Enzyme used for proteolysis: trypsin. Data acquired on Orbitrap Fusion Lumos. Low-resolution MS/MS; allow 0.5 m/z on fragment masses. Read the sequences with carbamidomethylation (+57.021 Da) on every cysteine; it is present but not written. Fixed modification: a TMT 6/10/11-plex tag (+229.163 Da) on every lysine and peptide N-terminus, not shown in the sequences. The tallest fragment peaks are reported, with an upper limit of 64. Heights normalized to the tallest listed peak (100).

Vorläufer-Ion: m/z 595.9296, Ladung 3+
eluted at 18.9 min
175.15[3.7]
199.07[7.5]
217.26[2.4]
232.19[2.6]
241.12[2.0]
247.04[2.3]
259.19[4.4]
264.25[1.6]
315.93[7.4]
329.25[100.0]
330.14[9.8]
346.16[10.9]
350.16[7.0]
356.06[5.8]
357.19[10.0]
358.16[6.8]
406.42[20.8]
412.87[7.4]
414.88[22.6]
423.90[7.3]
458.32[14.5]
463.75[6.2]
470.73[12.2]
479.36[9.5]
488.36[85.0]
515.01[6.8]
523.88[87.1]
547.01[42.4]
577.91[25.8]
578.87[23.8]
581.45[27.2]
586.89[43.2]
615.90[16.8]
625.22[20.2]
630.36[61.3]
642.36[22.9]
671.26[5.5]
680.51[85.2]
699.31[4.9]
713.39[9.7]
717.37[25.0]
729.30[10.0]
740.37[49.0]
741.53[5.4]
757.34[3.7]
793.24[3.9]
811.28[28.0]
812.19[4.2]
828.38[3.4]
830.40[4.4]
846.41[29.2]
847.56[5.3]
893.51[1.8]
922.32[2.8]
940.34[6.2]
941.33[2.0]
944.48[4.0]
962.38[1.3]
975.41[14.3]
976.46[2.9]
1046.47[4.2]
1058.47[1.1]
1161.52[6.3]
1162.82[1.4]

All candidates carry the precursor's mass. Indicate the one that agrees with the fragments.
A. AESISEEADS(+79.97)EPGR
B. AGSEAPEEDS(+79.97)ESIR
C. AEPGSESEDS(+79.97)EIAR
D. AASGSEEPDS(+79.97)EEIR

A.

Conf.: 0.99
Fragment annotation:
175.15: y1
232.19: y2
329.25: y3
357.19: y7-98^2
406.42: y7^2
458.32: y4
470.73: y8^2
479.36: b7-18^2
488.36: b7^2
523.88: b8^2
581.45: b9^2
615.90: b10-98^2
625.22: y5
630.36: b4
642.36: y6-98
680.51: b11-98^2
699.31: b5-18
713.39: y7-98
717.37: b5
729.30: b11^2 or b12-98^2
740.37: y6
741.53: y6 13C
757.34: b13-98^2
793.24: y7-18
811.28: y7
812.19: y7 13C
828.38: b6-18
846.41: b6
847.56: b6 13C
922.32: y8-18
940.34: y8
941.33: y8 13C
975.41: b7
976.46: b7 13C
1046.47: b8
1058.47: y10-98
1161.52: b9